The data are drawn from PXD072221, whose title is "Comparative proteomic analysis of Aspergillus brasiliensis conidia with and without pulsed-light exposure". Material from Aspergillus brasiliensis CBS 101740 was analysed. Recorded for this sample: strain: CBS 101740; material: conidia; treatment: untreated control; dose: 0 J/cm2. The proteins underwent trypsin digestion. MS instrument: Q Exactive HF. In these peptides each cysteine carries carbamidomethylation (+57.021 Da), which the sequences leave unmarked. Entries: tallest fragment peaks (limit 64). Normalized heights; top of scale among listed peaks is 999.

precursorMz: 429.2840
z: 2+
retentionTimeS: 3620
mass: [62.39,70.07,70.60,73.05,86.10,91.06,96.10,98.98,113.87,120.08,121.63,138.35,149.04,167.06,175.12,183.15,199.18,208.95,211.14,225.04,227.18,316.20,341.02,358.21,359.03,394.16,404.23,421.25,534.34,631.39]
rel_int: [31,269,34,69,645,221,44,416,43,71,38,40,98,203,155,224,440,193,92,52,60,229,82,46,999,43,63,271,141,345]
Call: IIPLFVR
Confidence: good
PTMs: none | Calculated monoisotopic mass: 856.5535 Da | Bond coverage: 4 of 6 | From protein: aldehyde dehydrogenase (NAD(+)) (ASPBRDRAFT_33923, A0A1L9U790) | Position in protein: 116-122 | Taxon: Aspergillus brasiliensis | Precursor neutral mass: 856.553 Da
Marked peaks:
175.12  y1
421.25  y3
534.34  y4
631.39  y5
316.20  y5(2+)
227.18  b2
404.23  y3-NH3
199.18  a2
183.15  internal-IP-CO
211.14  internal-IP
358.21  internal-PLF
70.07  immonium P
86.10  immonium L/I
120.08  immonium F